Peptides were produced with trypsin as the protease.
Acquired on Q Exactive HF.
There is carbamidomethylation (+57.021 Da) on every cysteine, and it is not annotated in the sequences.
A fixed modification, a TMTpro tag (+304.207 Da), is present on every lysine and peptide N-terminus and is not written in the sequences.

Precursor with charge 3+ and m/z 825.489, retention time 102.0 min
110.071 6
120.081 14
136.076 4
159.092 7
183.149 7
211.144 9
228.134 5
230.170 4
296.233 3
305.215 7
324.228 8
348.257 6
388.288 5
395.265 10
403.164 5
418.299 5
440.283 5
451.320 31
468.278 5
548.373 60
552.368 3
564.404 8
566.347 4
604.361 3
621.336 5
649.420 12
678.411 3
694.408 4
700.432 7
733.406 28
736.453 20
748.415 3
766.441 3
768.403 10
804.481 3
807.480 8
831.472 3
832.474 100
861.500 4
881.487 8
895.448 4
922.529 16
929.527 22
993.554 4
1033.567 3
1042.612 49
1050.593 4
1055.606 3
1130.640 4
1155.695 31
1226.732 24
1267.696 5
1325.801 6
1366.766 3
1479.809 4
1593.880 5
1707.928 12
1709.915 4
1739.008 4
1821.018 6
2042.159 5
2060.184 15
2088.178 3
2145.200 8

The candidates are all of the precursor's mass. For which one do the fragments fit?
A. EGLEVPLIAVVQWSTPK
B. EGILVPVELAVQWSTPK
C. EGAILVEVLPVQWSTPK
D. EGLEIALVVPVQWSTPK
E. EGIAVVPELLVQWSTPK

Candidate A.

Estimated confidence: near certain, 99%
Peak assignments: {"b5": 832.474, "y2": 548.373, "b7": 1042.612, "b8": 1155.695, "y1": 451.320, "b4": 733.406, "b9": 1226.732, "b6": 929.527, "y4": 736.453, "y5": 922.529, "y3": 649.420, "internal-PLIA": 395.265, "internal-PL": 211.144, "internal-PLI": 324.228, "internal-PL-CO": 183.149, "tag ion": 305.215, "immonium W": 159.092, "b10": 1325.801, "internal-VQ": 228.134, "y6": 1050.593, "b13": 1739.008, "b3": 604.361, "a5": 804.481, "y6-NH3": 1033.567}